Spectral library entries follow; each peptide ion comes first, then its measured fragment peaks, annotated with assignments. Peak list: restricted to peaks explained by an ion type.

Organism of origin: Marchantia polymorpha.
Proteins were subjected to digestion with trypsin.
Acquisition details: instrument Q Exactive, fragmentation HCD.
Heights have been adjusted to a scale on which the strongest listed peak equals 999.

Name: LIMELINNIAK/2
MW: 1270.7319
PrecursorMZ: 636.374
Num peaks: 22
102.06 63 Imm-E
104.05 240 Imm-M
129.10 163 y1-18
130.09 52 y1-17
147.11 88 y1
199.18 999 a2
200.14 126 y2-18
201.12 76 y2-17
218.15 88 y2
227.18 423 b2
228.14 64 int(IN)
233.10 117 int(ME-28)
261.09 216 int(ME)
342.18 95 int(INN)
374.17 164 int(IME)
445.28 65 y4
487.26 63 b4
559.32 187 y5
672.40 188 y6
785.49 273 y7
914.53 243 y8
1045.57 490 y9
Chance of being right: 0.99

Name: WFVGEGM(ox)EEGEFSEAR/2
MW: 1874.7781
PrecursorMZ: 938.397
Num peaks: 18
102.06 136 Imm-E
120.08 268 Imm-F
159.09 249 Imm-W
175.12 344 y1
244.09 128 int(GEG)
246.16 350 y2
306.16 955 a2
334.15 999 b2
375.20 145 y3
433.22 144 b3
462.23 154 y4
609.30 202 y5
771.82 219 y14(2+)
772.32 228 y14(2+) isotope
795.36 425 y7
924.41 167 y8
1053.44 130 y9
1542.65 139 y14
Chance of being right: 0.99

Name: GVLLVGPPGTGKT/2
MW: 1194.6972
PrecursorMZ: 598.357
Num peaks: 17
102.06 152 y1-18
120.07 64 y1
129.10 462 a2
155.08 78 int(GP)
157.10 272 b2
199.18 347 int(LL-28)
213.16 120 int(VL)
227.18 210 int(LL)
270.18 999 b3
355.27 130 a4
383.27 208 b4
538.30 158 int(PPGTGK)
560.31 145 y6
657.36 522 y7
714.38 837 y8
813.45 356 y9
926.54 91 y10
Chance of being right: 0.99